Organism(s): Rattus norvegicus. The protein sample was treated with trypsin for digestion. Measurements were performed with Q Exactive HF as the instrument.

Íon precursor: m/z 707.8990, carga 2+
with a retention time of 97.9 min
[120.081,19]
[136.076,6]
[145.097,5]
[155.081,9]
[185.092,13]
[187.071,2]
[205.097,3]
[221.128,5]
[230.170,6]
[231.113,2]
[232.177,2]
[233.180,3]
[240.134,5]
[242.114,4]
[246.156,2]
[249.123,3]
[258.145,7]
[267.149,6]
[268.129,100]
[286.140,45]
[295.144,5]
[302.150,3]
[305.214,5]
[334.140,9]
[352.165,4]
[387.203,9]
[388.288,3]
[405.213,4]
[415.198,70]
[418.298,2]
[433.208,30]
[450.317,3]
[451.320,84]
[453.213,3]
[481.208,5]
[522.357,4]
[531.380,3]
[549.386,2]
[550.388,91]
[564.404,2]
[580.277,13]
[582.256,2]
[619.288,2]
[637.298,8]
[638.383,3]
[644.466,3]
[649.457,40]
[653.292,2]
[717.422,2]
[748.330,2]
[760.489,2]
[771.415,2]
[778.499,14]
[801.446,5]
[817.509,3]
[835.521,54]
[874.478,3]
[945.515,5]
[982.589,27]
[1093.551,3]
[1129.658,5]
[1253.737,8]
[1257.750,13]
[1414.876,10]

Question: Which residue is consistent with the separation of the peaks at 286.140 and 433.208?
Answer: The step is 147.068; phenylalanine (F) has residue mass 147.068 and matches it.

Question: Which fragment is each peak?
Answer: y1 at 451.320, y2 at 550.388, y3 at 649.457, y4 at 778.499, y5 at 835.521, y6 at 982.589, y7 at 1129.658, b2 at 185.092, b3 at 286.140, b4 at 433.208, b5 at 580.277, b6 at 637.298, y4-H2O at 760.489, y5-H2O at 817.509, b3-H2O at 268.129, b4-H2O at 415.198, b6-H2O at 619.288, b7-H2O at 748.330, a3 at 258.145, a4 at 405.213, int GE at 187.071, int FG at 205.097, int TF-CO at 221.128, int TF-H2O at 231.113, int TF at 249.123, int FF-CO at 267.149, int FF at 295.144, int FGE at 334.140, int FFG at 352.165, int TFFG at 453.213, int FFGE at 481.208, imm. F at 120.081, intact tag at 305.214

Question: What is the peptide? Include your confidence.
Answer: [+42.0106]-AATFFGEVVK[+304.2071]
Chance of being right: 99%

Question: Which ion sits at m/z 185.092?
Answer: It is b2 at m/z 185.092: the first 2 residues (AA), charge 1+.

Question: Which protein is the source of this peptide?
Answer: Proteasome assembly chaperone 1 (Psmg1, A6KPT1), residues 2 to 11.

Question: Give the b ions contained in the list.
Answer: b2, b3, b4, b5 and b6.

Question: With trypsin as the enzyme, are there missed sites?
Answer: Missed sites: 0.